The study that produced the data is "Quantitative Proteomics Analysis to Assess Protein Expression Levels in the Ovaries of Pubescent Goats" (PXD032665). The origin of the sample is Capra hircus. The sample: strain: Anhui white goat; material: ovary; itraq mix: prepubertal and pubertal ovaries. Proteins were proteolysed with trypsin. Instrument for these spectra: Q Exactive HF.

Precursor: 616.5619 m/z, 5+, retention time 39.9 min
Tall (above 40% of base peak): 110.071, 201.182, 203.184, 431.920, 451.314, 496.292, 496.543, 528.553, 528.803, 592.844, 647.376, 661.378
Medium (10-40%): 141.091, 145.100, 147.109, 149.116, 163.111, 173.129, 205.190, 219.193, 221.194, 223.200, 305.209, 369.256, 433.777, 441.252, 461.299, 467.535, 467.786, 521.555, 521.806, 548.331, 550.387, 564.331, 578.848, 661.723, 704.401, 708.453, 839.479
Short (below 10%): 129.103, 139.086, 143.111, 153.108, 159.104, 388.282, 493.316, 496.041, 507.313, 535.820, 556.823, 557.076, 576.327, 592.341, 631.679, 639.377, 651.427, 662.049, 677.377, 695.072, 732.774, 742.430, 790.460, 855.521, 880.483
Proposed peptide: [iTRAQ8plex]-K[iTRAQ8plex]EFGGGHIK[iTRAQ8plex]DELFGTVK[iTRAQ8plex]
Chance of being right: 99%
Also possible: nothing close
Modifications: an iTRAQ 8-plex tag on the N-terminus, an iTRAQ 8-plex tag on K1, an iTRAQ 8-plex tag on K9 and an iTRAQ 8-plex tag on K17
Formula: C113[13C]28H228N34[15N]4O37
Calculated mass: 3077.7948 Da
Explained intensity: 38%
Backbone bonds with an ion: 13 of 16
Precursor neutral mass: 3077.773 Da
Order taken from the database: I8-E11
Fragment matches: 110.07 [H immonium], 305.21 [cleaved tag], 369.26 [b1^2], 433.78 [b2^2], 441.25 [b7^3], 451.31 [y1], 507.31 [b3^2], 535.82 [b4^2], 550.39 [y2], 564.33 [b5^2], 592.84 [b6^2], 651.43 [y3], 661.38 [b7^2], 677.38 [internal K[iTRAQ8plex]DE], 704.40 [b11^3], 708.45 [y4], 790.46 [internal IK[iTRAQ8plex]DE], 855.52 [y5]